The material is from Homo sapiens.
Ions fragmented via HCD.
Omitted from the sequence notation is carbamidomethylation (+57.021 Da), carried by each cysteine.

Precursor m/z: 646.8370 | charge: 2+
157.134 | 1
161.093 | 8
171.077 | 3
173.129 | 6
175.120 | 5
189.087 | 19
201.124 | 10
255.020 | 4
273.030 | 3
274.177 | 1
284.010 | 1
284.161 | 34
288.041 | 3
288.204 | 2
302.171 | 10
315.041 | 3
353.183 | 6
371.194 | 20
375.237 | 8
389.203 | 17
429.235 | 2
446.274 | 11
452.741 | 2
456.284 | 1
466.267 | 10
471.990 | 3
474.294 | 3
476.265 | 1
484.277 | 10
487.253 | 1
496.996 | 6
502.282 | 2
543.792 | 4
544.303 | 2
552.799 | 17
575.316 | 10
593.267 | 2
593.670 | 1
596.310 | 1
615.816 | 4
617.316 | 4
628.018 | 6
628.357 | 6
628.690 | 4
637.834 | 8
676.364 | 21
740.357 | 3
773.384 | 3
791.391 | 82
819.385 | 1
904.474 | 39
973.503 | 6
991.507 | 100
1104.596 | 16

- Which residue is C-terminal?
  Arginine [R].

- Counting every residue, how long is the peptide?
  Residues: 12.

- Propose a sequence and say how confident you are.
  TSISIDTEASIR
Probability correct: 99%

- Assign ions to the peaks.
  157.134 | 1 n/a
161.093 | 8 a2
171.077 | 3 b2-H2O
173.129 | 6 internal SI-CO
175.120 | 5 y1
189.087 | 19 b2
201.124 | 10 internal SI
255.020 | 4 n/a
273.030 | 3 n/a
274.177 | 1 a3
284.010 | 1 n/a
284.161 | 34 b3-H2O
288.041 | 3 n/a
288.204 | 2 y2
302.171 | 10 b3
315.041 | 3 n/a
353.183 | 6 n/a
371.194 | 20 b4-H2O
375.237 | 8 y3
389.203 | 17 b4
429.235 | 2 internal ISID
446.274 | 11 y4
452.741 | 2 y8²⁺
456.284 | 1 n/a
466.267 | 10 n/a
471.990 | 3 n/a
474.294 | 3 n/a
476.265 | 1 n/a
484.277 | 10 b5-H2O
487.253 | 1 y9-H2O²⁺
496.996 | 6 n/a
502.282 | 2 n/a
543.792 | 4 y10-H2O²⁺
544.303 | 2 n/a
552.799 | 17 y10²⁺
575.316 | 10 y5
593.267 | 2 n/a
593.670 | 1 n/a
596.310 | 1 y11²⁺
615.816 | 4 n/a
617.316 | 4 b6
628.018 | 6 n/a
628.357 | 6 n/a
628.690 | 4 n/a
637.834 | 8 p-H2O²⁺
676.364 | 21 y6
740.357 | 3 n/a
773.384 | 3 y7-H2O
791.391 | 82 y7
819.385 | 1 n/a
904.474 | 39 y8
973.503 | 6 y9-H2O
991.507 | 100 y9
1104.596 | 16 y10

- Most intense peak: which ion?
  m/z 991.507 is identified as y9, representing the last 9 residues (SIDTEASIR), charge 1+.

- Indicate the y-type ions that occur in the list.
  y1, y2, y3, y4, y5, y6, y7, y8, y9, y10 and y11.